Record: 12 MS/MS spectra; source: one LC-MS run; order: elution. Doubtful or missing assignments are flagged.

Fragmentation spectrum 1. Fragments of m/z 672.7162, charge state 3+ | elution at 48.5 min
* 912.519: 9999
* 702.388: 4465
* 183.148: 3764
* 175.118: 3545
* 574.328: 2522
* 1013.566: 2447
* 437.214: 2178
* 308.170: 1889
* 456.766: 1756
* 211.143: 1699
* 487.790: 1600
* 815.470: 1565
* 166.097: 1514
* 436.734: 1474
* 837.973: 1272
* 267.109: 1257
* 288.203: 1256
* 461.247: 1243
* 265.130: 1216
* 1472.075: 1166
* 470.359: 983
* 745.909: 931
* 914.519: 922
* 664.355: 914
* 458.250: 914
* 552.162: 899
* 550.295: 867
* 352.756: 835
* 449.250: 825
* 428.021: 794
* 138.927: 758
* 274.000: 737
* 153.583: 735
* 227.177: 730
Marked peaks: 175.118: y1 | 461.247: y4 | 574.328: y5 | 702.388: y6 | 815.470: y7 | 912.519: y8 | 456.766: y8^2+ | 1013.566: y9 | 308.170: b3 | 437.214: b4 | 550.295: b5 | 436.734: b8-NH3^2+ | 183.148: int. PL-CO | 211.143: int. PL | 267.109: int. HE
Ranking:
1) VAHEIKNPLTPIQLSAQR picked at isotope +1, probability 0.98

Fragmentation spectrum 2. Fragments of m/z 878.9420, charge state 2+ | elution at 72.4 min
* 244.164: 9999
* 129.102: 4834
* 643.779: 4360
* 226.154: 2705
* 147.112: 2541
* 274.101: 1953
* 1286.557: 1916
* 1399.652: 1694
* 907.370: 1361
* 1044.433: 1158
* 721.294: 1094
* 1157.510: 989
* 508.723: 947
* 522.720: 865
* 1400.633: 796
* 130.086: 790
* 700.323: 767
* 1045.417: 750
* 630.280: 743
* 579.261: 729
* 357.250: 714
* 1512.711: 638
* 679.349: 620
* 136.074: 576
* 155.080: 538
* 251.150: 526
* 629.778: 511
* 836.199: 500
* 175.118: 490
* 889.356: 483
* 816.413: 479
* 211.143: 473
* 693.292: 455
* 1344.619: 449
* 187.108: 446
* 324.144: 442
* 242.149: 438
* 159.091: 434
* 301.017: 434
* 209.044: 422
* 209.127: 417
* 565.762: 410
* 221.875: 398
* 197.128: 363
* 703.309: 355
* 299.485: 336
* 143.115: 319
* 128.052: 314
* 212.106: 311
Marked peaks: 147.112: y1 | 244.164: y2 | 357.250: y3 | 274.101: b3 | 721.294: b6 | 907.370: b7 | 1044.433: b8 | 522.720: b8^2+ | 1157.510: b9 | 579.261: b9^2+ | 1286.557: b10 | 643.779: b10^2+ | 1399.652: b11 | 700.323: b11^2+ | 1512.711: b12 | 129.102: y1-H2O | 130.086: y1-NH3 | 226.154: y2-H2O | 889.356: b7-H2O | 693.292: a6 | 211.143: int. IP | 251.150: int. HL | 324.144: int. HW | 136.074: Y immonium | 159.091: W immonium
Ranking:
1) TGDFYHWHLEIIPK picked at isotope +1, probability 0.99

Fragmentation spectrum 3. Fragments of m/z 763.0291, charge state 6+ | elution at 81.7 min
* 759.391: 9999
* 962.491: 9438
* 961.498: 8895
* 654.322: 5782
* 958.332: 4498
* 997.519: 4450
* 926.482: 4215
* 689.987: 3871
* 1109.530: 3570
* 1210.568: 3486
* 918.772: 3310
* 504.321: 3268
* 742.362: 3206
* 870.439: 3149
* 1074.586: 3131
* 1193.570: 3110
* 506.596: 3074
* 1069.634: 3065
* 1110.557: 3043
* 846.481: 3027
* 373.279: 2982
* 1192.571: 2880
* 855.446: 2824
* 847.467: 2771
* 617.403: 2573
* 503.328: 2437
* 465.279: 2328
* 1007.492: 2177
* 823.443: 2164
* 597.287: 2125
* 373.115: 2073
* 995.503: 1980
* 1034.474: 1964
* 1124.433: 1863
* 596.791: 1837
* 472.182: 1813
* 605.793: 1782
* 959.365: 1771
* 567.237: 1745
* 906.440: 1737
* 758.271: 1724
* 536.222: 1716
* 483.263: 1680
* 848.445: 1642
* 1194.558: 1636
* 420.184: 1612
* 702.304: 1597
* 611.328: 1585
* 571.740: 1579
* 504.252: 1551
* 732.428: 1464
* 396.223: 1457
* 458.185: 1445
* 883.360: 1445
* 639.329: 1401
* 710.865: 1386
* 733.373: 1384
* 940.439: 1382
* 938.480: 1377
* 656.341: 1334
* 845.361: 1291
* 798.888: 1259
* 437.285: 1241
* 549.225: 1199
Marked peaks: 503.328: y4 | 733.373: y6 | 870.439: y7 | 1007.492: y8 | 504.252: y8^2+ | 654.322: y11^2+ | 710.865: y12^2+ | 759.391: y13^2+ | 506.596: y13^3+ | 918.772: y23^3+ | 845.361: b8 | 567.237: b6-H2O | 940.439: b9-H2O | 396.223: int. LPNA | 656.341: int. PYLPNA
Ranking:
1) EGPEATPYLPNAIFTTN(+0.98)PYC(+57.02)RPDDYGIPITAQHHDDKTVR picked at isotope +2, probability 0.25
2) EGPEATPYLPN(+0.98)AIFTTNPYC(+57.02)RPDDYGIPITAQHHDDKTVR picked at isotope +2, probability 0.25
3) EGPEATPYLPNAIFTTNPYC(+57.02)RPDDYGIPITAQHHDDKTVR picked at isotope +3, probability 0.05

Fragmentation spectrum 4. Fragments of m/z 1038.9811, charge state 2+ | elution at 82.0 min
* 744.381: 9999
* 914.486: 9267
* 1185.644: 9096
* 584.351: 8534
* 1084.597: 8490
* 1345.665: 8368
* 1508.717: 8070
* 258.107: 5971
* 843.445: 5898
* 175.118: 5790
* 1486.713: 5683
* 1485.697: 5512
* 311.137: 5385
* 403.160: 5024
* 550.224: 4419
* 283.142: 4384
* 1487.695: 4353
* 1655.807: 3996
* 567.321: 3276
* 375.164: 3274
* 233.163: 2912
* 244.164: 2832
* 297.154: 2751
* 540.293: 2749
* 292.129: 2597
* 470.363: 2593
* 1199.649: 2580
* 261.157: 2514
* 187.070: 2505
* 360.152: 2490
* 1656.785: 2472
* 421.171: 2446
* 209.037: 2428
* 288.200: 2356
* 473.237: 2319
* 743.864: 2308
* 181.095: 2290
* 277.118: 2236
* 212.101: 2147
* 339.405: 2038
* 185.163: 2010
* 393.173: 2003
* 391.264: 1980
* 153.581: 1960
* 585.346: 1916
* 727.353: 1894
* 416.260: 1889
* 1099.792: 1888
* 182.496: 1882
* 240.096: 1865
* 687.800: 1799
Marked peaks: 175.118: y1 | 288.200: y2 | 416.260: y3 | 584.351: y5 | 744.381: y6 | 843.445: y7 | 914.486: y8 | 1084.597: y10 | 1185.644: y11 | 1345.665: y12 | 1508.717: y13 | 1655.807: y14 | 187.070: b2 | 258.107: b3 | 421.171: b4 | 567.321: y5-NH3 | 727.353: y6-NH3 | 240.096: b3-H2O | 403.160: b4-H2O | 550.224: b5-H2O | 393.173: a4 | 283.142: int. YF-CO | 292.129: int. GAY | 297.154: int. PAQ | 311.137: int. YF
Ranking:
1) EGAYFYC(+57.02)TGLAVC(+57.02)PAQLR picked at isotope +1, probability 0.99

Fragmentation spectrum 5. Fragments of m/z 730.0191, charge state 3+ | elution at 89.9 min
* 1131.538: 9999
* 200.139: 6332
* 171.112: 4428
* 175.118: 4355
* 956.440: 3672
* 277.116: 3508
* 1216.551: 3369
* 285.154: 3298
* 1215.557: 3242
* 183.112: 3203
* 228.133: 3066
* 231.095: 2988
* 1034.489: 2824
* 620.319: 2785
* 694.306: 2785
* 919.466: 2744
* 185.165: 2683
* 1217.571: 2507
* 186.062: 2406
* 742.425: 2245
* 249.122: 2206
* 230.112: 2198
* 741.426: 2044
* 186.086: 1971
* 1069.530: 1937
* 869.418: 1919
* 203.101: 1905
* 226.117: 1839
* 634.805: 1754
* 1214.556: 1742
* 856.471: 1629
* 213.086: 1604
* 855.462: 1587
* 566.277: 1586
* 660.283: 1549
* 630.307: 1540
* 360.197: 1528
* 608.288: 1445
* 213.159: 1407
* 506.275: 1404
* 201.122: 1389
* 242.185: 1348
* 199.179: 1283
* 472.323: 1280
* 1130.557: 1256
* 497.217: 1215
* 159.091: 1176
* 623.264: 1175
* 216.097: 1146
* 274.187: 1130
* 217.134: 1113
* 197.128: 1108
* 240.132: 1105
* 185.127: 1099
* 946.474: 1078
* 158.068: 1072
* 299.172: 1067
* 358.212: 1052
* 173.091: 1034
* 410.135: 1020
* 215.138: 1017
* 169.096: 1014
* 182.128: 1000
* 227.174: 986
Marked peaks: 175.118: y1 | 274.187: y2 | 506.275: y4 | 620.319: y5 | 919.466: y8 | 1034.489: y9 | 1131.538: y10 | 566.277: y10^2+ | 634.805: y11^2+ | 171.112: b2 | 285.154: b3 | 358.212: y3-NH3 | 299.172: int. ANL | 410.135: int. YDM | 497.217: int. DMIH
Ranking:
1) VANLYDMIHPN(+0.98)ALDNMTVR, probability 0.99
Precursor mass error: -4.5 ppm

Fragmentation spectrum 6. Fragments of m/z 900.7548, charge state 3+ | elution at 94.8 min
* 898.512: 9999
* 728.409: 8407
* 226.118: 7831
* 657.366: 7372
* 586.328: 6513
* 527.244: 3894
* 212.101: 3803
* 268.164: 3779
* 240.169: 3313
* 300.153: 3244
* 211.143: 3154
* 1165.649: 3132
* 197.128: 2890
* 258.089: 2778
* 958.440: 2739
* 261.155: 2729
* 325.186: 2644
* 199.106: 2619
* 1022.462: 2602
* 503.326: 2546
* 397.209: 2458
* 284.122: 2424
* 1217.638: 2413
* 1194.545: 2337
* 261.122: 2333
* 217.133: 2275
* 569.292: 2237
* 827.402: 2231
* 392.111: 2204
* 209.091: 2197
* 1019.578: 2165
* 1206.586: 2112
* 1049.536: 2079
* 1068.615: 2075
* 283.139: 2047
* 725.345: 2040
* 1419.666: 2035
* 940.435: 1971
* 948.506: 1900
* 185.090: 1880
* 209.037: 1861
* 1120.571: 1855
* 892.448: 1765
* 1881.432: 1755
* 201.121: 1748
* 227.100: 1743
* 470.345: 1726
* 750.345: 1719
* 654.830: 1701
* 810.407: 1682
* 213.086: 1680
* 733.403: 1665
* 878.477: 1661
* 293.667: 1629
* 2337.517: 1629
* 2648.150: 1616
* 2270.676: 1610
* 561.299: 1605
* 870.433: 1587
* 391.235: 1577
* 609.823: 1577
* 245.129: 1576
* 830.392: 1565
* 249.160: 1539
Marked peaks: 586.328: y5 | 293.667: y5^2+ | 657.366: y6 | 728.409: y7 | 898.512: y9 | 1068.615: y11 | 1165.649: y12 | 245.129: y2-NH3 | 268.164: int. PGI | 284.122: int. EPG | 325.186: int. PQV | 397.209: int. EPGI
Ranking:
1) LIDEMFETM(+15.99)YDEPGIGLAAPQVSR picked at isotope +2, probability 0.50
2) LIDEM(+15.99)FETMYDEPGIGLAAPQVSR picked at isotope +2, probability 0.40

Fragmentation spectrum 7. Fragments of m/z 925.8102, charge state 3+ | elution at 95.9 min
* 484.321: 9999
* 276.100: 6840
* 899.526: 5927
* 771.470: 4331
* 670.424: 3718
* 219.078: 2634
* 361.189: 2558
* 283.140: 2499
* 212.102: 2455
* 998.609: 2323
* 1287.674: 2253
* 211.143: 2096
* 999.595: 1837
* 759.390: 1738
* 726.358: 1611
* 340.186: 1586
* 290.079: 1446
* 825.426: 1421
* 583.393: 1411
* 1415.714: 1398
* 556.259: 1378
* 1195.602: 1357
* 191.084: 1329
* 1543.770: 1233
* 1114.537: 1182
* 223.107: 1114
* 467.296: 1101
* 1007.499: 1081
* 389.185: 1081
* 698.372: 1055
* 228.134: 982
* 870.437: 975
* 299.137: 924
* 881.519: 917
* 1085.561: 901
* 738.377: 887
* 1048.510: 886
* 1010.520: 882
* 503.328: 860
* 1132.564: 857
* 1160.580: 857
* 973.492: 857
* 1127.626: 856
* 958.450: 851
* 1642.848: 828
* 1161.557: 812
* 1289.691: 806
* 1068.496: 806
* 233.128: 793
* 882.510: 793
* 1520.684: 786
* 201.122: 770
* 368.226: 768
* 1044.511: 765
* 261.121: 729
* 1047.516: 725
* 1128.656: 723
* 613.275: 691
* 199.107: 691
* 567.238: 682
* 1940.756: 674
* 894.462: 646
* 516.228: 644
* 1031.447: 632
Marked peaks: 484.321: y4 | 583.393: y5 | 670.424: y6 | 771.470: y7 | 899.526: y8 | 998.609: y9 | 1127.626: y10 | 1287.674: y11 | 1415.714: y13 | 1543.770: y14 | 1642.848: y15 | 219.078: b2 | 276.100: b3 | 389.185: b4 | 467.296: y4-NH3 | 881.519: y8-H2O | 882.510: y8-NH3 | 726.358: b7-H2O | 191.084: a2 | 361.189: a4 | 211.143: int. PL | 228.134: int. VQ | 290.079: int. C(+57.02)E
Ranking:
1) SMGIP(+15.99)IETDGIVQGAC(+57.02)EVQTSVPLVR picked at isotope +3, probability 0.90

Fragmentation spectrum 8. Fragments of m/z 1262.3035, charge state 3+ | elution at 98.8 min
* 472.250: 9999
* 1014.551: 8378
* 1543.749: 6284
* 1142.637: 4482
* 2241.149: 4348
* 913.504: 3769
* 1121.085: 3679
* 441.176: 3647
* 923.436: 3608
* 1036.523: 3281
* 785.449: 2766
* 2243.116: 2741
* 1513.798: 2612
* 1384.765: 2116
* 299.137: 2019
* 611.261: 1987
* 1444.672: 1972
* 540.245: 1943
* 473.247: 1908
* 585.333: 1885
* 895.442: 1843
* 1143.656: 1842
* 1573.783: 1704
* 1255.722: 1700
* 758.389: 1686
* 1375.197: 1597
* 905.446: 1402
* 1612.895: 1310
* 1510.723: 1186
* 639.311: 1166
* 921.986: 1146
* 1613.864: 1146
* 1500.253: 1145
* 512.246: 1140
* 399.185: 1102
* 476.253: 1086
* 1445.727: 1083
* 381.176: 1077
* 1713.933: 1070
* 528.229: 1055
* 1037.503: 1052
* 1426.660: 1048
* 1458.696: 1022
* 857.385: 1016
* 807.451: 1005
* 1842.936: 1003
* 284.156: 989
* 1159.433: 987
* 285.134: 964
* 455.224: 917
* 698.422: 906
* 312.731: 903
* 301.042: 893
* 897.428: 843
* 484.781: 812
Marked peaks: 472.250: y4 | 585.333: y5 | 698.422: y6 | 785.449: y7 | 913.504: y8 | 1014.551: y9 | 1142.637: y10 | 1255.722: y11 | 1384.765: y12 | 1513.798: y13 | 1612.895: y14 | 1713.933: y15 | 921.986: y16^2+ | 2241.149: y20 | 1121.085: y20^2+ | 441.176: b3 | 540.245: b4 | 639.311: b5 | 923.436: b7 | 1036.523: b8 | 1444.672: b12 | 1543.749: b13 | 1500.253: b26^2+ | 455.224: y4-NH3 | 1426.660: b12-H2O | 299.137: a2 | 512.246: a4 | 895.442: a7 | 285.134: int. FH | 399.185: int. PVSD | 528.229: int. PVSDE
Ranking:
1) YYNVVFHIGSTYVPVSDETVEELKTQSLLPAER picked at isotope +1, probability 0.99

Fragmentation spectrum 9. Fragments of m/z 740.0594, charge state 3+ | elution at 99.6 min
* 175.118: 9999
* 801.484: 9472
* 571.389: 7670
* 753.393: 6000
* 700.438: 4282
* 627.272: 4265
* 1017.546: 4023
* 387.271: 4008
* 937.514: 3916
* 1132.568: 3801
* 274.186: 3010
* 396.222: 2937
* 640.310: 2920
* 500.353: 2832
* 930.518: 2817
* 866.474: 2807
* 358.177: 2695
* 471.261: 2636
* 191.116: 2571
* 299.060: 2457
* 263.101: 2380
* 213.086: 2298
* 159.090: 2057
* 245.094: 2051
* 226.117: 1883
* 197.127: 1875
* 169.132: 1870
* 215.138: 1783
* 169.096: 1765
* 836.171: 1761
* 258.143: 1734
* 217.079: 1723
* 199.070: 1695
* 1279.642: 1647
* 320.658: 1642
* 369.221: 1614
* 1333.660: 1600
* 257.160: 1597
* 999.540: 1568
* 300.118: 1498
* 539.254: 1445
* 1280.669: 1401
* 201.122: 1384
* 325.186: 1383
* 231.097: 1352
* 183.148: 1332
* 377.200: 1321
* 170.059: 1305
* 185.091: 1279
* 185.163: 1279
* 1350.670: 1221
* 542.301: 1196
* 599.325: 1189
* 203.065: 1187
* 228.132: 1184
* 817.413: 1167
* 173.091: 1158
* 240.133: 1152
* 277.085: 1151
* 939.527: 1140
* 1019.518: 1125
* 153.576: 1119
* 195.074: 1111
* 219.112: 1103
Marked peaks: 175.118: y1 | 274.186: y2 | 387.271: y3 | 500.353: y4 | 571.389: y5 | 700.438: y6 | 801.484: y7 | 930.518: y8 | 1017.546: y9 | 1132.568: y10 | 1279.642: y11 | 1350.670: y12 | 169.096: b2 | 396.222: b4 | 640.310: b6 | 753.393: b7 | 866.474: b8 | 937.514: b9 | 257.160: y2-NH3 | 999.540: y9-H2O | 1333.660: y12-NH3 | 169.132: int. PV-CO | 191.116: int. AF-CO | 197.127: int. PV | 199.070: int. SE-H2O | 203.065: int. DS | 213.086: int. ET-H2O | 217.079: int. SE | 219.112: int. AF | 226.117: int. QP | 228.132: int. VQ | 231.097: int. ET | 245.094: int. PM(+15.99) | 263.101: int. FD | 325.186: int. PVQ | 358.177: int. PM(+15.99)L | 471.261: int. PM(+15.99)LL | 542.301: int. PM(+15.99)LLA
Ranking:
1) APVQPM(+15.99)LLAFDSETEALLVR picked at isotope +2, probability 0.99

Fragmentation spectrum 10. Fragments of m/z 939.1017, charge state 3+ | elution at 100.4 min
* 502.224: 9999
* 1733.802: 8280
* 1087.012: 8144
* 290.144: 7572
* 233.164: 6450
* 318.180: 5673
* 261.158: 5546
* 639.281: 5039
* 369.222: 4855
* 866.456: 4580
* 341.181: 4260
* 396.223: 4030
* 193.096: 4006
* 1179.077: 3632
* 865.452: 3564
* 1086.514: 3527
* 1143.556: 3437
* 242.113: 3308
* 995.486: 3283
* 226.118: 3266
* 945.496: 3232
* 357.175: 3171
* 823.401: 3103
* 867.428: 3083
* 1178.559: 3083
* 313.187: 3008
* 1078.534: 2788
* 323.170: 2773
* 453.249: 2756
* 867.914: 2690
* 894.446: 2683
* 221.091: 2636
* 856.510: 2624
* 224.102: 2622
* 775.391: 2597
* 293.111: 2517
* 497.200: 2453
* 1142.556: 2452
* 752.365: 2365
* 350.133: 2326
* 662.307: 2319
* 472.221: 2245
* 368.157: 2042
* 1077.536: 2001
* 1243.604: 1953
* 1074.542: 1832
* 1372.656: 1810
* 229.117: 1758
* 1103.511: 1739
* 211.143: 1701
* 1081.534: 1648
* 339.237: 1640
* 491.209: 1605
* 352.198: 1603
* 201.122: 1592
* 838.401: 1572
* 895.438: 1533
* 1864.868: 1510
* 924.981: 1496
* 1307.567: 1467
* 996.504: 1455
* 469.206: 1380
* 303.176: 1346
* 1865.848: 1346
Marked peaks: 290.144: y2 | 502.224: y4 | 639.281: y5 | 752.365: y6 | 823.401: y7 | 894.446: y8 | 995.486: y9 | 1142.556: y10 | 1243.604: y11 | 1733.802: y15 | 261.158: b2 | 318.180: b3 | 1178.559: b11 | 233.164: a2 | 224.102: int. PGS-H2O | 242.113: int. PGS | 341.181: int. PGSV | 350.133: int. GYE | 368.157: int. FGY | 472.221: int. PGSVM | 491.209: int. PTYE | 497.200: int. FGYE | 1143.556: y10 M+1
Ranking:
1) IFGYEPGSVMPTYETFTAALHPDDR picked at isotope +1, probability 0.99

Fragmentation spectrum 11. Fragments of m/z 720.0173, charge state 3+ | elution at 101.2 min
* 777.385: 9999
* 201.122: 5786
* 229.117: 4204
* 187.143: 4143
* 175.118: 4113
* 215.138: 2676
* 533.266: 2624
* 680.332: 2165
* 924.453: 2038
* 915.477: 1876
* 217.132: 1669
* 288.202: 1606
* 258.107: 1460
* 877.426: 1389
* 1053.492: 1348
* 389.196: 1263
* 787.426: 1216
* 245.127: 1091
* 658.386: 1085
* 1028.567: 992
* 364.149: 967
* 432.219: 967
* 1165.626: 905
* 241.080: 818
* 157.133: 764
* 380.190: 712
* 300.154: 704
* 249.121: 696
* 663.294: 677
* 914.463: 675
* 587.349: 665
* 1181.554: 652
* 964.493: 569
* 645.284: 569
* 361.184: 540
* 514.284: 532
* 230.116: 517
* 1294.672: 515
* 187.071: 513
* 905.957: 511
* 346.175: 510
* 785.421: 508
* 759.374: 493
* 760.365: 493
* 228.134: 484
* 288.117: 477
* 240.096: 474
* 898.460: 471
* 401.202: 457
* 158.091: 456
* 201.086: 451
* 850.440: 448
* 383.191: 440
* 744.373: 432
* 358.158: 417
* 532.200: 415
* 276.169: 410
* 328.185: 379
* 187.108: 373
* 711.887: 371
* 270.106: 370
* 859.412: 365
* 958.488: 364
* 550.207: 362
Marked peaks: 175.118: y1 | 361.184: y3 | 432.219: y4 | 533.266: y5 | 680.332: y6 | 777.385: y7 | 389.196: y7^2+ | 924.453: y8 | 1053.492: y9 | 1181.554: y10 | 215.138: b2 | 514.284: b5 | 877.426: b8 | 158.091: y1-NH3 | 759.374: y7-H2O | 760.365: y7-NH3 | 380.190: y7-H2O^2+ | 859.412: b8-H2O | 958.488: b9-H2O | 187.143: a2 | 187.071: int. GE | 217.132: int. FP-CO | 228.134: int. VQ | 240.096: int. QE-H2O | 245.127: int. FP | 249.121: int. TF | 258.107: int. QE | 270.106: int. GET-H2O | 288.117: int. GET | 300.154: int. LGE | 346.175: int. PFT | 364.149: int. TFD | 401.202: int. LGET
Ranking:
1) TLLGETFDVQEFPFTAADR picked at isotope +1, probability 0.99

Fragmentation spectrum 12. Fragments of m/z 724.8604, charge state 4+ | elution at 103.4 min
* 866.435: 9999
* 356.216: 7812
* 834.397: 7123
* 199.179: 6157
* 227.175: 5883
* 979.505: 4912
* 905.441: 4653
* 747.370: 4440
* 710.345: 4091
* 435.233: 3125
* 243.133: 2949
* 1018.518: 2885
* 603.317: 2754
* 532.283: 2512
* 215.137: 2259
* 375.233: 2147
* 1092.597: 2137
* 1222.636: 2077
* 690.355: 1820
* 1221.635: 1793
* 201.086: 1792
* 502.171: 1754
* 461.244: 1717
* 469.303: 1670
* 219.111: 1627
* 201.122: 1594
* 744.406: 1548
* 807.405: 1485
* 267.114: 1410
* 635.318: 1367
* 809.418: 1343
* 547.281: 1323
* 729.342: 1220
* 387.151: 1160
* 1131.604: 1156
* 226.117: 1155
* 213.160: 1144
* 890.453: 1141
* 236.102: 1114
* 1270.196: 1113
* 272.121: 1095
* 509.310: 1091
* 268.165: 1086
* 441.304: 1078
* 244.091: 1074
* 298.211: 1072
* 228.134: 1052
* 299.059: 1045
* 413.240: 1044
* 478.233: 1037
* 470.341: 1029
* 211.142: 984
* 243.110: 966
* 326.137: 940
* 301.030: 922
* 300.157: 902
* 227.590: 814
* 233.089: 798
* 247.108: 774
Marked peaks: 461.244: y4 | 532.283: y5 | 603.317: y6 | 690.355: y7 | 747.370: y8 | 834.397: y9 | 905.441: y10 | 1018.518: y11 | 1131.604: y12 | 635.318: b6 | 807.405: b8 | 267.114: a2 | 228.134: int. GGL | 272.121: int. AEA | 298.211: int. AII | 387.151: int. DAEA
Ranking:
1) YMGGLLTAENVDDAEAIIIASGSAAAQSR picked at isotope +2, probability 0.90

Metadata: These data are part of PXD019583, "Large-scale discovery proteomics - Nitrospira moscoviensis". Sample source (organism): Nitrospira moscoviensis. Deep discovery proteomics of the nitrite-oxidizing bacterium Nitrospira moscoviensis grown on nitrite in a membrane bioreactor, to confirm expression of a genome-scale metabolic model. A soluble/whole-cell protein digest was split into 8 high pH reversed-phase fractions, and a membrane protein fraction was digested with five protease schemes; each was injected in duplicate. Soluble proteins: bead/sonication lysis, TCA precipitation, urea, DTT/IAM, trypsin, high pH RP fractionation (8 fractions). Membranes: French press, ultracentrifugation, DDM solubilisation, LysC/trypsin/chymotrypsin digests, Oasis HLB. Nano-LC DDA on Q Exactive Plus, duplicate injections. Conditions of this sample: run type: fraction series; strain: M-1; genome: NZ_CP011801.1; material: cells; medium: NOB mineral salts medium with nitrite; setting: membrane bioreactor, steady state; extract: soluble protein fraction, high pH reversed-phase fractionated; fraction: high pH fraction 6. Digestion was done with trypsin.